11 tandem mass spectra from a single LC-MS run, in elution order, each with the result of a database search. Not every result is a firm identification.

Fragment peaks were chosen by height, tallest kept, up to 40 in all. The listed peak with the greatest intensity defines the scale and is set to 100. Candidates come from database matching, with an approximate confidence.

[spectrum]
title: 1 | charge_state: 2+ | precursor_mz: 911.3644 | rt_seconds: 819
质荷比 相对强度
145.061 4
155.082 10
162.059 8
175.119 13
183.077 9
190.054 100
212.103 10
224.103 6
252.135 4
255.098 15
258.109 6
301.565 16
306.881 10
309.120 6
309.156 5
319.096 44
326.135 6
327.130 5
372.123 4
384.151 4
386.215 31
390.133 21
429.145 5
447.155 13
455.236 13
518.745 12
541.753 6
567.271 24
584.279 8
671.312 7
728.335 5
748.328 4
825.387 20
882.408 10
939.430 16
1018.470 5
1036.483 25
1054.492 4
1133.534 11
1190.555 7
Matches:
#1 (+42.01)-M(+15.99)EAGSGPPGGPGSES(+79.97)PNR | 98%
Modifications: acetylation on the N-terminus, oxidation on M1 and phosphorylation on S15
Source protein: IQ motif and SEC7 domain-containing protein 2 (Iqsec2, Q5DU25)
Protein positions: 1-18
Precursor neutral mass: 1820.714 Da
Annotated peaks: 175.119 (y1); 386.215 (y3); 190.054 (b1); 319.096 (b2); 390.133 (b3); 447.155 (b4); 455.236 (y4-H3PO4); 584.279 (y5-H3PO4); 671.312 (y6-H3PO4); 728.335 (y7-H3PO4); 825.387 (y8-H3PO4); 882.408 (y9-H3PO4); 939.430 (y10-H3PO4); 1036.483 (y11-H3PO4); 518.745 (y11-H3PO4++); 1133.534 (y12-H3PO4); 567.271 (y12-H3PO4++); 1190.555 (y13-H3PO4); 255.098 (b2-CH4SO); 326.135 (b3-CH4SO); 372.123 (b3-H2O); 429.145 (b4-H2O); 162.059 (a1); 145.061 (GS internal); 155.082 (GP internal); 212.103 (PN internal); 252.135 (GPP internal); 258.109 (EAG internal); 309.156 (GPPG internal)

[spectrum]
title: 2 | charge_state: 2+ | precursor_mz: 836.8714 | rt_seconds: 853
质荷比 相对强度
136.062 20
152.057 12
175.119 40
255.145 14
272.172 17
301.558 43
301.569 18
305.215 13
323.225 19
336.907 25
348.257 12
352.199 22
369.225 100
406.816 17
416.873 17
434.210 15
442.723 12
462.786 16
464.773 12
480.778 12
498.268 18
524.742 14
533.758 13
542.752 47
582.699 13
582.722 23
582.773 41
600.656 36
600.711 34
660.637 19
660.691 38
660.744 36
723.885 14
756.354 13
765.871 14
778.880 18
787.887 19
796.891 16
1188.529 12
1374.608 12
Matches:
#1 (+304.21)-TS(+79.97)QSEEEEPPR | 40%
#2 (+304.21)-TSQS(+79.97)EEEEPPR | 35%
#3 (+304.21)-T(+79.97)SQSEEEEPPR | 25%
Source protein: [F-actin]-monooxygenase MICAL3 (Mical3, Q8CJ19)
Protein positions: 684-694
Precursor neutral mass: 1671.728 Da
Annotated peaks for the first candidate: 175.119 (y1); 272.172 (y2); 369.225 (y3); 498.268 (y4); 756.354 (y6); 255.145 (y2-NH3); 352.199 (y3-NH3); 787.887 (p-H3PO4++); 305.215 (tag ion)

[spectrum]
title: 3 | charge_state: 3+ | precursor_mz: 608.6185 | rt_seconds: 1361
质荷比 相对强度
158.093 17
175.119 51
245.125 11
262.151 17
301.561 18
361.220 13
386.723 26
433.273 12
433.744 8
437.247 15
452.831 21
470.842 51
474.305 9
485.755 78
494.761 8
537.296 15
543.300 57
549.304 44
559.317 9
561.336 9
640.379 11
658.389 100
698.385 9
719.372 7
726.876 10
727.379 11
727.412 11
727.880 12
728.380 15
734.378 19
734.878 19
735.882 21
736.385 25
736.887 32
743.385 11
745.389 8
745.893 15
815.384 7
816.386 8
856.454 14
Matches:
#1 (+304.21)-QGS(+79.97)GRES(+79.97)PSLVSR | 99%
Modifications: a TMTpro tag on the N-terminus, phosphorylation on S3 and phosphorylation on S7
Source protein: Ataxin-2-like protein (Atxn2l, Q7TQH0)
Protein positions: 331-343
Precursor neutral mass: 1822.834 Da
Annotated peaks: 175.119 (y1); 262.151 (y2); 361.220 (y3); 474.305 (y4); 561.336 (y5); 658.389 (y6); 433.273 (b1); 158.093 (y1-NH3); 245.125 (y2-NH3); 640.379 (y6-H2O); 727.412 (y7-H3PO4); 856.454 (y8-H3PO4); 559.317 (b3-H3PO4); 386.723 (b5-H3PO4++)

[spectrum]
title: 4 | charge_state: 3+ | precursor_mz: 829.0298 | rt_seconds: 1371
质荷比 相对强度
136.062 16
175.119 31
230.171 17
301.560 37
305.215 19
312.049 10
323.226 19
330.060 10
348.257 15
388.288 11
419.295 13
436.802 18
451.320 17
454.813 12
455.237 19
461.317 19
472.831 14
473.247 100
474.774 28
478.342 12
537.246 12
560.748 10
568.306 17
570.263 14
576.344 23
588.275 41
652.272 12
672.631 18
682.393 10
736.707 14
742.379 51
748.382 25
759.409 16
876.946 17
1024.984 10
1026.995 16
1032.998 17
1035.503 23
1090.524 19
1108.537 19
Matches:
#1 (+304.21)-RDNS(+79.97)S(+79.97)FDK(+304.21)DDSQM(+15.99)R | 90%
Modifications: a TMTpro tag on the N-terminus, phosphorylation on S4, phosphorylation on S5, a TMTpro tag on K8 and oxidation on M13
Source protein: R3H domain containing 1 (R3hdm1, E9Q9Q2)
Protein positions: 258-271
Precursor neutral mass: 2484.068 Da
Annotated peaks: 175.119 (y1); 537.246 (y4); 652.272 (y5); 461.317 (b1); 576.344 (b2); 473.247 (y4-CH4SO); 588.275 (y5-CH4SO); 759.409 (b4-H3PO4); 305.215 (tag ion)

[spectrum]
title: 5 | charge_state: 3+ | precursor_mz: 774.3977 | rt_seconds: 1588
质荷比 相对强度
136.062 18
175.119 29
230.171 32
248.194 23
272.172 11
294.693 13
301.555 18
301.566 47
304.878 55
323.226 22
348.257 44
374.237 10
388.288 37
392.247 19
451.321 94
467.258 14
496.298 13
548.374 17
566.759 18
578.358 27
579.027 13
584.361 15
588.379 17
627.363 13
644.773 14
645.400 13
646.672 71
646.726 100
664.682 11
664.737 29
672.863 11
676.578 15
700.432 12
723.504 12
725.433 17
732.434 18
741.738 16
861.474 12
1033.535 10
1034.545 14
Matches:
#1 (+304.21)-SRS(+79.97)TSQLSQTESGHK(+304.21) | 45%
#2 (+304.21)-SRSTS(+79.97)QLSQTESGHK(+304.21) | 25%
#3 (+304.21)-SRST(+79.97)SQLSQTESGHK(+304.21) | 15%
#4 (+304.21)-S(+79.97)RSTSQLSQTESGHK(+304.21) | 10%
Source protein: Regulating synaptic membrane exocytosis protein 1 (Rims1, Q99NE5)
Protein positions: 1217-1231
Precursor neutral mass: 2320.171 Da
Annotated peaks for the first candidate: 451.321 (y1); 588.379 (y2); 294.693 (y2++); 645.400 (y3); 732.434 (y4); 861.474 (y5); 392.247 (b1); 467.258 (b6-H3PO4++); 741.738 (p-H3PO4+++)

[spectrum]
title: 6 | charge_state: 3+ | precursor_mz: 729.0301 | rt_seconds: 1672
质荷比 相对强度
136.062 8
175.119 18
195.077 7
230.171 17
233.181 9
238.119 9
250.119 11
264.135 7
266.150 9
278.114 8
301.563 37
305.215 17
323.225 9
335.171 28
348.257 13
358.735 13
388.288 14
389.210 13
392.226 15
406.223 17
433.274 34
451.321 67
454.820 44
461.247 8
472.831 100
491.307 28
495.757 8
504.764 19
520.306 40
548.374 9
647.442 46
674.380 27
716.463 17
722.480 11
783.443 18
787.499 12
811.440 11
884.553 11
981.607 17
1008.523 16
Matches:
#1 (+304.21)-QSPGHQS(+79.97)PPAS(+79.97)PVK(+304.21) | 99%
Modifications: a TMTpro tag on the N-terminus, phosphorylation on S7, phosphorylation on S11 and a TMTpro tag on K14
Source protein: Zinc finger protein 687 (Znf687, Q9D2D7)
Protein positions: 265-278
Precursor neutral mass: 2184.068 Da
Annotated peaks: 451.321 (y1); 647.442 (y3); 433.274 (b1); 520.306 (b2); 674.380 (b4); 811.440 (b5); 406.223 (b5++); 716.463 (y4-H3PO4); 358.735 (y4-H3PO4++); 787.499 (y5-H3PO4); 884.553 (y6-H3PO4); 981.607 (y7-H3PO4); 491.307 (y7-H3PO4++); 461.247 (b6-H2O++); 1008.523 (b7-H3PO4); 504.764 (b7-H3PO4++); 783.443 (a5); 266.150 (PPA internal); 305.215 (tag ion)

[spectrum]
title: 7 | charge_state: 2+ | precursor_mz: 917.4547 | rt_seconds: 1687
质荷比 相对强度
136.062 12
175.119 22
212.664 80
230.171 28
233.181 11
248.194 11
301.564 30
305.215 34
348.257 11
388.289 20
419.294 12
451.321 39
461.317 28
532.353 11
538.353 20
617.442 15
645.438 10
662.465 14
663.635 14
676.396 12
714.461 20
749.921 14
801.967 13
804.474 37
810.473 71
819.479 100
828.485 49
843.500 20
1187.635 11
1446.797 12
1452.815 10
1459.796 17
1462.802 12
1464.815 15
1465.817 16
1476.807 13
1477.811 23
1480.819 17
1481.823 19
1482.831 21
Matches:
#1 (+304.21)-RALS(+79.97)ETSS(+79.97)SK(+304.21) | 35%
#2 (+304.21)-RALS(+79.97)ETS(+79.97)SSK(+304.21) | 25%
#3 (+304.21)-RALS(+79.97)ET(+79.97)SSSK(+304.21) | 15%
#4 (+304.21)-RALSET(+79.97)SS(+79.97)SK(+304.21) | 5%
Source protein: Potassium voltage-gated channel subfamily B member 1 (Kcnb1, Q03717)
Protein positions: 493-502
Precursor neutral mass: 1832.895 Da
Annotated peaks for the first candidate: 451.321 (y1); 538.353 (y2); 461.317 (b1); 532.353 (b2); 645.438 (b3); 714.461 (b4-H3PO4); 843.500 (b5-H3PO4); 617.442 (a3); 305.215 (tag ion)

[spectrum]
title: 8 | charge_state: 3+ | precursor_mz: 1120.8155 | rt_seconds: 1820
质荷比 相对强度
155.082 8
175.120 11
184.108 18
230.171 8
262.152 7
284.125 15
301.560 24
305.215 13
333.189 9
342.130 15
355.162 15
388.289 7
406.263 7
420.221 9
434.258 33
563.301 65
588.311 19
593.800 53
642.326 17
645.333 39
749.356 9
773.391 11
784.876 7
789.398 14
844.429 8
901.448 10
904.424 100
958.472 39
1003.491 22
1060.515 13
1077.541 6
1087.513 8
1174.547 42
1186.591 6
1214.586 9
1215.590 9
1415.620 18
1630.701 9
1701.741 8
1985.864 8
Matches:
#1 (+304.21)-EEPEDVGM(+15.99)APGEASQGS(+79.97)DSEGGAQGPASASR | 85%
#2 (+304.21)-EEPEDVGM(+15.99)APGEAS(+79.97)QGSDSEGGAQGPASASR | 10%
Modifications: a TMTpro tag on the N-terminus, oxidation on M8 and phosphorylation on S17
Source protein: (E3-independent) E2 ubiquitin-conjugating enzyme UBE2O (Ube2o, Q6ZPJ3)
Protein positions: 1180-1210
Precursor neutral mass: 3359.425 Da
Annotated peaks for the first candidate: 175.120 (y1); 262.152 (y2); 333.189 (y3); 420.221 (y4); 588.311 (y6); 645.333 (y7); 773.391 (y8); 844.429 (y9); 901.448 (y10); 958.472 (y11); 1087.513 (y12); 1174.547 (y13); 434.258 (b1); 563.301 (b2); 789.398 (b4); 904.424 (b5); 1003.491 (b6); 1060.515 (b7); 1415.620 (y16-H3PO4); 1630.701 (y18-H3PO4); 1214.586 (b9-CH4SO); 406.263 (a1); 155.082 (PG internal); 284.125 (PGE internal); 342.130 (PED internal); 355.162 (APGE internal); 305.215 (tag ion); 1215.590 (b9-CH4SO isotope)

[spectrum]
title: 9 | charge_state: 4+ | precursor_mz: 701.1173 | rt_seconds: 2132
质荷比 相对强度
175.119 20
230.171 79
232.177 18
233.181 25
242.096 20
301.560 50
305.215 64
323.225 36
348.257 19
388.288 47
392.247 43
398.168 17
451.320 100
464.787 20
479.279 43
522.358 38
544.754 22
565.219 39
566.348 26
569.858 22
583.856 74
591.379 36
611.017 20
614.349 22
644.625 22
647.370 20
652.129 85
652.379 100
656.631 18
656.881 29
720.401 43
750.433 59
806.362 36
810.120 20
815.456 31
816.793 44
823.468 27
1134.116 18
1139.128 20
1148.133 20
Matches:
#1 (+304.21)-SSPASK(+304.21)PGST(+79.97)PSRPSS(+79.97)AK(+304.21) | 30%
#2 (+304.21)-SSPASK(+304.21)PGSTPSRPS(+79.97)S(+79.97)AK(+304.21) | 20%
#3 (+304.21)-SSPASK(+304.21)PGSTPS(+79.97)RPSS(+79.97)AK(+304.21) | 15%
#4 (+304.21)-SSPASK(+304.21)PGS(+79.97)TPSRPSS(+79.97)AK(+304.21) | 10%
Precursor neutral mass: 2800.440 Da
Annotated peaks for the first candidate: 451.320 (y1); 522.358 (y2); 392.247 (b1); 479.279 (b2); 647.370 (b4); 583.856 (b6++); 591.379 (y3-H3PO4); 652.379 (b8-NH3++); 305.215 (tag ion)

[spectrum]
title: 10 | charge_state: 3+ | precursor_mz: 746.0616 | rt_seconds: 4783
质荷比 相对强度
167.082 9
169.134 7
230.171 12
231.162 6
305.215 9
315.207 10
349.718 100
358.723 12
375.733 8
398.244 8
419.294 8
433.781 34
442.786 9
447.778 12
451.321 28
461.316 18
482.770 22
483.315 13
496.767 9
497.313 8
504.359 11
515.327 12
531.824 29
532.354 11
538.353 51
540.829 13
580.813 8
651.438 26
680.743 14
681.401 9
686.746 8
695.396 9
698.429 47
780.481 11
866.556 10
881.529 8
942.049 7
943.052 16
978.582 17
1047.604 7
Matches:
#1 (+304.21)-RAPS(+79.97)PVVS(+79.97)PTELSK(+304.21) | 99%
Modifications: a TMTpro tag on the N-terminus, phosphorylation on S4, phosphorylation on S8 and a TMTpro tag on K14
Source protein: SH3 and multiple ankyrin repeat domains protein 2 (Shank2, Q80Z38)
Protein positions: 1331-1344
Precursor neutral mass: 2235.163 Da
Annotated peaks: 451.321 (y1); 538.353 (y2); 651.438 (y3); 780.481 (y4); 881.529 (y5); 978.582 (y6); 461.316 (b1); 231.162 (b1++); 532.354 (b2); 315.207 (b3++); 496.767 (b6++); 1047.604 (y7-H3PO4); 515.327 (b2-NH3); 698.429 (b4-H3PO4); 349.718 (b4-H3PO4++); 398.244 (b5-H3PO4++); 447.778 (b6-H3PO4++); 497.313 (b7-H3PO4++); 580.813 (b8-H3PO4++); 504.359 (a2); 305.215 (tag ion)

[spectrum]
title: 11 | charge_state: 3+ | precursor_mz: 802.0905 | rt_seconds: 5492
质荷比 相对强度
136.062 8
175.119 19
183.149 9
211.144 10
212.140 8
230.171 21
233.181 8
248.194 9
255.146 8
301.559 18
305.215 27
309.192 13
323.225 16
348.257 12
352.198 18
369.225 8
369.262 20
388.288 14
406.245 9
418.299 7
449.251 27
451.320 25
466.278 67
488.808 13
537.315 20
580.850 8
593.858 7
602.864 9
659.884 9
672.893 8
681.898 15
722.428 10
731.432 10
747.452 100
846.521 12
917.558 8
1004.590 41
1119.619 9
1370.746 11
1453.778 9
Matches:
#1 (+304.21)-K(+304.21)TS(+79.97)S(+79.97)LDSAVPIAPPPR | 55%
#2 (+304.21)-K(+304.21)T(+79.97)S(+79.97)SLDSAVPIAPPPR | 20%
#3 (+304.21)-K(+304.21)T(+79.97)SS(+79.97)LDSAVPIAPPPR | 20%
Source protein: E3 ubiquitin-protein ligase SH3RF1 (Sh3rf1, Q69ZI1)
Protein positions: 802-817
Precursor neutral mass: 2403.250 Da
Annotated peaks for the first candidate: 175.119 (y1); 369.225 (y3); 466.278 (y4); 537.315 (y5); 747.452 (y7); 846.521 (y8); 917.558 (y9); 1004.590 (y10); 1119.619 (y11); 369.262 (b1++); 255.146 (y2-NH3); 352.198 (y3-NH3); 449.251 (y4-NH3); 183.149 (PI-CO internal); 211.144 (PI internal); 305.215 (tag ion)

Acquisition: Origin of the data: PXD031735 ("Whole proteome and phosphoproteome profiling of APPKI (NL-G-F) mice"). Species of origin: Mus musculus. Conditions of this sample: material: brain. Digestion protease: trypsin. For these measurements the instrument was Q Exactive HF and fragmentation was done by HCD.